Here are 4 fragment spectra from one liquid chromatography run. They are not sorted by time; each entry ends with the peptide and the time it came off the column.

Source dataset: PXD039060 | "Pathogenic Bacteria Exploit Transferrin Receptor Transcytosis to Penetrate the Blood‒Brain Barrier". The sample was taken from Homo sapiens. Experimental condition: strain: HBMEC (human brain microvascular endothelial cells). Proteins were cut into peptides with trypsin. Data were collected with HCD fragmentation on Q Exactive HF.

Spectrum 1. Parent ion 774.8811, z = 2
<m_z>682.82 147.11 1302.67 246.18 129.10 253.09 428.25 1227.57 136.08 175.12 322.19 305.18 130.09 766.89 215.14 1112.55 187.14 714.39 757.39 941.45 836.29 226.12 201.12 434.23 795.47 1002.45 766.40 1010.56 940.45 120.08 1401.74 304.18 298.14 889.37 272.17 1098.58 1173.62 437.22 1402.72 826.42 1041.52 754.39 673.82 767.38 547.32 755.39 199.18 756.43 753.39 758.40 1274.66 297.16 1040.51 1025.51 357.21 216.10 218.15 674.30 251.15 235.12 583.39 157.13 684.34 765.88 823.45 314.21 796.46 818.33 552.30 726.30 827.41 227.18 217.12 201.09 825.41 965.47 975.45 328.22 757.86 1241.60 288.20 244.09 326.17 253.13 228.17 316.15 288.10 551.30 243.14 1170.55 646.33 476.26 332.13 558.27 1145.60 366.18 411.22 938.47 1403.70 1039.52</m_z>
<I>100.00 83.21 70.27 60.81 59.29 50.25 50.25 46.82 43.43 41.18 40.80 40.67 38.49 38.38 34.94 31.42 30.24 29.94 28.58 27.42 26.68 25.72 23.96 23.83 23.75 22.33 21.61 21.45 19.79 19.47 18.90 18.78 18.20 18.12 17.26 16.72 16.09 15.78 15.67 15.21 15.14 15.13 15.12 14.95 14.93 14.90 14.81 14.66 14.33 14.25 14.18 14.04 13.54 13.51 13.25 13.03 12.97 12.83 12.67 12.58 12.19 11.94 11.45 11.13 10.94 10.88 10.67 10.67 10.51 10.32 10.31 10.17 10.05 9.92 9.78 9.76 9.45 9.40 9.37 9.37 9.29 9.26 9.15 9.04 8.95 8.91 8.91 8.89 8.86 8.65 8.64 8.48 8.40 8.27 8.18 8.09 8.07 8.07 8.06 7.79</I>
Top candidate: ALHDSSDYLLESAK
Match confidence: 99%
Close rivals: -
Ion assignments: y1-H2O = 129.10; y1-NH3 = 130.09; imm. Y = 136.08; y1 = 147.11; a2 = 157.13; y2-NH3 = 201.12; y2 = 218.15; b3-H2O = 304.18; y3 = 305.18; b3 = 322.19; int LHD = 366.18; y4 = 434.23; b4 = 437.22; b10 2+ = 558.27; y12-H2O 2+ = 673.82; y12-NH3 2+ = 674.30; y12 2+ = 682.82; p-H2O 2+ = 765.88; y7 = 823.45; b8 = 889.37; y8 = 938.47; b9 = 1002.45; y9 = 1025.51; y10 = 1112.55; y11 = 1227.57
RT (min): 29.2

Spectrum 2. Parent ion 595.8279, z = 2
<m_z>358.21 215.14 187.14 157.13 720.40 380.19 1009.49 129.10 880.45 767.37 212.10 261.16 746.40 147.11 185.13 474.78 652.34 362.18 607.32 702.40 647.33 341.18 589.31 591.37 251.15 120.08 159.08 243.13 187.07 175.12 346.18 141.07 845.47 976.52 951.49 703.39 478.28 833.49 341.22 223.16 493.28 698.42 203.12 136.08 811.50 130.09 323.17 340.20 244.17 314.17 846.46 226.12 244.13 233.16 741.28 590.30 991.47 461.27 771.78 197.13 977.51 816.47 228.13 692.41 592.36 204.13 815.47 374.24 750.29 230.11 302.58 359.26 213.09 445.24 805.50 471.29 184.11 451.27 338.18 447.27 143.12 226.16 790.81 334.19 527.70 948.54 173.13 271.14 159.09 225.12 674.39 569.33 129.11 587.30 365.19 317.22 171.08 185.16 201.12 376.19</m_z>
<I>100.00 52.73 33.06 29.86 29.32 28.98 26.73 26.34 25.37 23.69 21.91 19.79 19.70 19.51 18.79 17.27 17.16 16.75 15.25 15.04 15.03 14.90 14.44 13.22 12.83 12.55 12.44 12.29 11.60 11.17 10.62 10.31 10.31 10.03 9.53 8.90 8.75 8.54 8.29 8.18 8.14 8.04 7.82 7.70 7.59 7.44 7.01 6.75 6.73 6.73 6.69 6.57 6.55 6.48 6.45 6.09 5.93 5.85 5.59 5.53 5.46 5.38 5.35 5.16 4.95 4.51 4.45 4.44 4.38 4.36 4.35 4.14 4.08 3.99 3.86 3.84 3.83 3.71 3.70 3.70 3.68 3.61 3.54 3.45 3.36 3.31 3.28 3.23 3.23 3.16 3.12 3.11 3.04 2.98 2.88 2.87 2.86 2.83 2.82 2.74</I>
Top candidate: TLMVVGESGLGK
Match confidence: 99%
Close rivals: -
Ion assignments: y1-H2O = 129.10; y1-NH3 = 130.09; y1 = 147.11; a2 = 187.14; b2-H2O = 197.13; y2 = 204.13; b2 = 215.14; int GLG = 228.13; y3 = 317.22; b3 = 346.18; y8-NH3 2+ = 365.19; y4 = 374.24; b4 = 445.24; y5 = 461.27; y7 = 647.33; y8 = 746.40; y9 = 845.47; y10 = 976.52
RT (min): 38.2

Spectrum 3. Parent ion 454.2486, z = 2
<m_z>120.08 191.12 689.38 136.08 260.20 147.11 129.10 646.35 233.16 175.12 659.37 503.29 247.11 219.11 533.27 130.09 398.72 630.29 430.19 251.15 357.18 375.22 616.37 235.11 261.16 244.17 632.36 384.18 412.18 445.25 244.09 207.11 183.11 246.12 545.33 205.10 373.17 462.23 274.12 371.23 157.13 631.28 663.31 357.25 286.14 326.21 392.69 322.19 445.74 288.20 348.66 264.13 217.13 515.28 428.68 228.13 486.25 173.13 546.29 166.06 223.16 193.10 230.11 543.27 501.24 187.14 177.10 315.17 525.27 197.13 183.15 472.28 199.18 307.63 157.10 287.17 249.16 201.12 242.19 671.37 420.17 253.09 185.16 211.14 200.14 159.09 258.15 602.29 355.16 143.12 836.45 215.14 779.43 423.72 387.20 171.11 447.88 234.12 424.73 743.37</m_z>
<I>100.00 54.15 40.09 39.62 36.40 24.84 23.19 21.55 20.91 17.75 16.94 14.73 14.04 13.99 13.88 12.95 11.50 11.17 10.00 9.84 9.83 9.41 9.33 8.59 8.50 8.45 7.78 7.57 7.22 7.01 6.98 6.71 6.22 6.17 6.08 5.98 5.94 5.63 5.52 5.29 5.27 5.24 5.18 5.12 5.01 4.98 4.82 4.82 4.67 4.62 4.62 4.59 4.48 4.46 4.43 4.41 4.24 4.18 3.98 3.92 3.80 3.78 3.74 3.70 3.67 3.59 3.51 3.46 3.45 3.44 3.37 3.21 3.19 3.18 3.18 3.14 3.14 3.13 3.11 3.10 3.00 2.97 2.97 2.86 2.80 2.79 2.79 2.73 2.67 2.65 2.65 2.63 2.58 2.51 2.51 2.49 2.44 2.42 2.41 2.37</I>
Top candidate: AFGSGIDIK
Match confidence: 99%
Close rivals: -
Ion assignments: imm. F = 120.08; y1-H2O = 129.10; y1-NH3 = 130.09; int GI-CO = 143.12; y1 = 147.11; int GI = 171.11; int FG-CO = 177.10; a2 = 191.12; int FG = 205.10; b2 = 219.11; y2-H2O = 242.19; int SGI = 258.15; y2 = 260.20; int GID = 286.14; int GSGI = 315.17; int SGID = 373.17; y3 = 375.22; b6 = 533.27; y5 = 545.33; b7-H2O = 630.29; y6 = 632.36; y7-H2O = 671.37; y7 = 689.38; b8-H2O = 743.37; y8 = 836.45
RT (min): 32.1

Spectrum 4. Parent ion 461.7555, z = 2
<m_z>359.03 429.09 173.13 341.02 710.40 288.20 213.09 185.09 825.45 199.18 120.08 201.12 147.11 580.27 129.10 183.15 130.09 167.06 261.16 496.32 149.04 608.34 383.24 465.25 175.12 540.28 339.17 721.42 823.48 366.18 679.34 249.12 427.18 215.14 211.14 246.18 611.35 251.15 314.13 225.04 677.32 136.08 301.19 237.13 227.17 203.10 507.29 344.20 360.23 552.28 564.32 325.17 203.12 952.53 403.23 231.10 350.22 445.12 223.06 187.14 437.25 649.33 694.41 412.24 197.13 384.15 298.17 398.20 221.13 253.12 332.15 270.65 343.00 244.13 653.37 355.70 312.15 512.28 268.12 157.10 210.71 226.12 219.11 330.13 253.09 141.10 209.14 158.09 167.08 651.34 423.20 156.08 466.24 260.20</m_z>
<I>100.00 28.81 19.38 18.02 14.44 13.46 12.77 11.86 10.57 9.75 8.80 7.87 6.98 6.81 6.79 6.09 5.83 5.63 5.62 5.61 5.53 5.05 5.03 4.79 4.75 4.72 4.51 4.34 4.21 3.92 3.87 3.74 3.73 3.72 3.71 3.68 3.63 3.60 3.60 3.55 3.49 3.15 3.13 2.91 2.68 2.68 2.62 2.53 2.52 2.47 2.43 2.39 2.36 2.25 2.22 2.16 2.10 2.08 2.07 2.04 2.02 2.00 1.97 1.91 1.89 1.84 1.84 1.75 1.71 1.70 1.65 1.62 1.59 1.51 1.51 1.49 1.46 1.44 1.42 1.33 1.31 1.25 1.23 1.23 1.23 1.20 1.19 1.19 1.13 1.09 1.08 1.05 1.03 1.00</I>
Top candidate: PDVDLHVK
Match confidence: 99%
Close rivals: -
Ion assignments: y1-H2O = 129.10; y1-NH3 = 130.09; y1 = 147.11; a2 = 185.09; b2 = 213.09; y2 = 246.18; b3 = 312.15; b6 2+ = 339.17; y3 = 383.24; b4 = 427.18; y4 = 496.32; y5 = 611.35; a6 = 649.33; b6 = 677.32; y7 = 825.45
RT (min): 39.4